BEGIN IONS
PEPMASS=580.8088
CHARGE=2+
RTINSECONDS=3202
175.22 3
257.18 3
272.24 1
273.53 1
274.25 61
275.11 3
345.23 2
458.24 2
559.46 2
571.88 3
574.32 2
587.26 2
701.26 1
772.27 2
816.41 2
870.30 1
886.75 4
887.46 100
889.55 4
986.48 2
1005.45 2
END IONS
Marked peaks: 175.22 y1, 274.25 y2, 574.32 y5, 816.41 y7, 345.23 b1, 458.24 b2, 587.26 b3, 701.26 b4, 887.46 b6, 986.48 b7, 257.18 y2-NH3, 571.88 precursor-H2O++
Potential peptides:
  [+229.1629]-DLENADVR | 0.99
Modified residues: a TMT 6/10/11-plex tag on the N-terminus; Calculated monoisotopic mass: 1159.6036 Da; Precursor error: -0.5 ppm; Intensity explained: 91%; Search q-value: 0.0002; Protein match: Uncharacterized protein (PAPYR_1066, A0ABQ8UTG9); Residues: 198-205; Species: Paratrimastix pyriformis

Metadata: In terms of species, the sample is from Paratrimastix pyriformis. Sample conditions: material: cells; tmt channels: differential centrifugation subcellular fractions (LOPIT). Digestion of the proteins employed trypsin. Data were collected with CID fragmentation on Orbitrap Fusion. MS2 resolution: low (0.5 m/z tolerance).